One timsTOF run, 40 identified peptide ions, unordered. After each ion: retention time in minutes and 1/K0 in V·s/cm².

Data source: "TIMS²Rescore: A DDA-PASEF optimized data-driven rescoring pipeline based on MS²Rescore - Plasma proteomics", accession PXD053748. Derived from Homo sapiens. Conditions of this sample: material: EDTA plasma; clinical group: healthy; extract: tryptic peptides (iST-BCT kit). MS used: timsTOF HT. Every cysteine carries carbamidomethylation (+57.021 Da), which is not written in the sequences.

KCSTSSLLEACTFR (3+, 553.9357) RT 21.9 min; 1/K0 = 0.832
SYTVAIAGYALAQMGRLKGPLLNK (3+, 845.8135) RT 31.9 min; 1/K0 = 1.072
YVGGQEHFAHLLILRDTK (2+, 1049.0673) RT 23.9 min; 1/K0 = 1.221
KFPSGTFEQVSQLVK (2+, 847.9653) RT 27.3 min; 1/K0 = 1.103
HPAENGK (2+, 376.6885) RT 0.1 min; 1/K0 = 0.728
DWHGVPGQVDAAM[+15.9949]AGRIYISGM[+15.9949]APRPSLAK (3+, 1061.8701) RT 25.4 min; 1/K0 = 1.231
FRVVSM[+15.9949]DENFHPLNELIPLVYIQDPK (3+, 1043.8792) RT 32.1 min; 1/K0 = 1.077
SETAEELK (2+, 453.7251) RT 10.6 min; 1/K0 = 0.774
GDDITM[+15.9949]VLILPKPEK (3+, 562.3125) RT 28.1 min; 1/K0 = 0.862
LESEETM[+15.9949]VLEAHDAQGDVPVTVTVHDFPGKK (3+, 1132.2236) RT 24.7 min; 1/K0 = 1.119
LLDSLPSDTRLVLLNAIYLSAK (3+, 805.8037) RT 33.0 min; 1/K0 = 0.963
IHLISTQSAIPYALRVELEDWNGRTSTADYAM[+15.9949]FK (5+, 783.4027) RT 31.4 min; 1/K0 = 1.020
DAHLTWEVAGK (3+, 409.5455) RT 21.3 min; 1/K0 = 0.716
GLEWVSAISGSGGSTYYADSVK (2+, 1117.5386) RT 30.6 min; 1/K0 = 1.234
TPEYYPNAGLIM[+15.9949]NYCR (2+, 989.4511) RT 26.1 min; 1/K0 = 1.124
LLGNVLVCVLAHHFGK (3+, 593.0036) RT 31.8 min; 1/K0 = 0.849
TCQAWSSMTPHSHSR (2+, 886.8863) RT 14.4 min; 1/K0 = 1.098
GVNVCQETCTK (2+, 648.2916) RT 12.3 min; 1/K0 = 0.918
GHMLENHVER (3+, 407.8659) RT 9.7 min; 1/K0 = 0.733
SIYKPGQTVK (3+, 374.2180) RT 12.1 min; 1/K0 = 0.720
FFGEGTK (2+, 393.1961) RT 16.2 min; 1/K0 = 0.728
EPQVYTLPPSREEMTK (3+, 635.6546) RT 20.3 min; 1/K0 = 0.811
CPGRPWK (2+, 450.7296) RT 10.6 min; 1/K0 = 0.765
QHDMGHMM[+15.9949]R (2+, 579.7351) RT 7.5 min; 1/K0 = 0.876
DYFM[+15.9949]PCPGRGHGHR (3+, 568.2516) RT 12.1 min; 1/K0 = 0.797
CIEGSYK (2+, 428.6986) RT 10.6 min; 1/K0 = 0.763
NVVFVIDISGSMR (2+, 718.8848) RT 31.8 min; 1/K0 = 1.024
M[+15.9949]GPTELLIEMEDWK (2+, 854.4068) RT 32.3 min; 1/K0 = 1.075
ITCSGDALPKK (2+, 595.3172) RT 11.7 min; 1/K0 = 0.910
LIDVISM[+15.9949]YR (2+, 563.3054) RT 25.6 min; 1/K0 = 0.889
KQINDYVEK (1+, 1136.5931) RT 12.4 min; 1/K0 = 1.230
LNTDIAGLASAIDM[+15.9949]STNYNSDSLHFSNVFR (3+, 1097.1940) RT 32.1 min; 1/K0 = 1.095
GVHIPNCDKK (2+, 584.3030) RT 10.4 min; 1/K0 = 0.884
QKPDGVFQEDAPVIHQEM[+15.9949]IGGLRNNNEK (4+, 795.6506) RT 21.7 min; 1/K0 = 1.000
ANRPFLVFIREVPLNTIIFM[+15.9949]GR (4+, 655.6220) RT 32.4 min; 1/K0 = 0.890
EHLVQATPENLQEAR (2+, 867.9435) RT 17.6 min; 1/K0 = 1.060
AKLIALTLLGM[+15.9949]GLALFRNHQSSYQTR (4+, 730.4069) RT 32.4 min; 1/K0 = 0.945
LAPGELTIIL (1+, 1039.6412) RT 33.5 min; 1/K0 = 1.234
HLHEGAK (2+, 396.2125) RT 2.7 min; 1/K0 = 0.751
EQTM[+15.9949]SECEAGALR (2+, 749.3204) RT 12.9 min; 1/K0 = 0.960